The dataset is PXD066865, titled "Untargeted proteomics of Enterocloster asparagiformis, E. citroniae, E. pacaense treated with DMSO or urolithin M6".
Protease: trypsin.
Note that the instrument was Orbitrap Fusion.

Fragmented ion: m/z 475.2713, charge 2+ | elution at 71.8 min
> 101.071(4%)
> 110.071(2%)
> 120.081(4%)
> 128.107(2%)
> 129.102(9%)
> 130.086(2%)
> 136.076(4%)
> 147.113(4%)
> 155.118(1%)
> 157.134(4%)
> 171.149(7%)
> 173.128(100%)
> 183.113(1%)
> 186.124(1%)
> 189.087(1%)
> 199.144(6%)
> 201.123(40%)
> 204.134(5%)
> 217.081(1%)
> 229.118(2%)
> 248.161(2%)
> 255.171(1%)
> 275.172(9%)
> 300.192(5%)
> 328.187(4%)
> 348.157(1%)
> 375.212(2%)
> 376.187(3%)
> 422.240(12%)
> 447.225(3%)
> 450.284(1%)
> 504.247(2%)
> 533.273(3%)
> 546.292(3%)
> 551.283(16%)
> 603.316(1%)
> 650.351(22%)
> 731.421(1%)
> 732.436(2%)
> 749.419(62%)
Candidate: TVVVEFAGK (confidence 99%)
Backbone bonds with an ion: 7 of 8 | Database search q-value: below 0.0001 | Source protein: DUF6465 family protein (WMQ36_00605, A0ABV1CZA0) | Order taken from the database: T1-V2
Assigned peaks: 147.113 (y1) | 204.134 (y2) | 275.172 (y3) | 422.240 (y4) | 551.283 (y5) | 650.351 (y6) | 749.419 (y7) | 375.212 (y7 2+) | 201.123 (b2) | 300.192 (b3) | 129.102 (y1-H2O) | 130.086 (y1-NH3) | 186.124 (y2-H2O) | 533.273 (y5-H2O) | 183.113 (b2-H2O) | 173.128 (a2) | 171.149 (VV-CO internal) | 199.144 (VV internal) | 229.118 (VE internal) | 328.187 (VVE internal) | 348.157 (EFA internal) | 376.187 (VEF internal) | 447.225 (VEFA internal) | 120.081 (imm. F)